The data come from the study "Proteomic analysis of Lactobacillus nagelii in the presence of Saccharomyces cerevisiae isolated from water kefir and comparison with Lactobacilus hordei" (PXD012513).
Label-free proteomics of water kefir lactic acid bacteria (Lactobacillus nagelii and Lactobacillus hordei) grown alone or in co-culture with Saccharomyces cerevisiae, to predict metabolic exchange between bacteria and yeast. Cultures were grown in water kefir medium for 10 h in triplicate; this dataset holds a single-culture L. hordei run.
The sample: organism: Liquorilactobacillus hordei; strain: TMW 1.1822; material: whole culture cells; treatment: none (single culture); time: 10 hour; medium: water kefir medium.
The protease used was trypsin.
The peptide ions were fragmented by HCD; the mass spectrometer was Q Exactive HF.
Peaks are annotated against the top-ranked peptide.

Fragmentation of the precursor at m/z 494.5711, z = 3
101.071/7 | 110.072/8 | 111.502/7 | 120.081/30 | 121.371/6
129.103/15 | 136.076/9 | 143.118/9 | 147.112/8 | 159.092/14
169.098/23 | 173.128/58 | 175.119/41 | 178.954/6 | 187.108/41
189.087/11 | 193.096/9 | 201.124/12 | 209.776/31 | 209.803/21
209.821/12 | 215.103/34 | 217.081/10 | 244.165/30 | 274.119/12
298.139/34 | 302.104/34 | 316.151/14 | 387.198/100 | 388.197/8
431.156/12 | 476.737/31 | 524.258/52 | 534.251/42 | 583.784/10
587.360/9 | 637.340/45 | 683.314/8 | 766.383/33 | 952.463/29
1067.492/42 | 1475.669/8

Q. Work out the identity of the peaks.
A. y3 (387.198); int TV-28 (173.128); y4 (524.258); y5 (637.340); y8 (1067.492); y8^2 (534.251); a2 (187.108); y1 (175.119); b3-18 (298.139); b2 (215.103); y6 (766.383); y7^2 (476.737); y7 (952.463); imm(W) (159.092); b3 (316.151); int DWE (431.156); int TV (201.124); int DT-28 (189.087); y9^2 (583.784); int DT (217.081); y11-17^2 (683.314); imm(H) (110.072)

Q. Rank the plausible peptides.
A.
1. VDTVDWELHPDR (confidence 0.99)

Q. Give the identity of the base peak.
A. The peak at m/z 387.198 is y3: the last 3 residues (PDR), charge 1+.

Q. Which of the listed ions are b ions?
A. b2 and b3.

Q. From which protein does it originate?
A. Lactate dehydrogenase (BSQ49_02390, A0A3Q8CBB8, Liquorilactobacillus hordei), residues 27 to 38.

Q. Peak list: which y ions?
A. y1, y3, y4, y5, y6, y7, y8 and y9.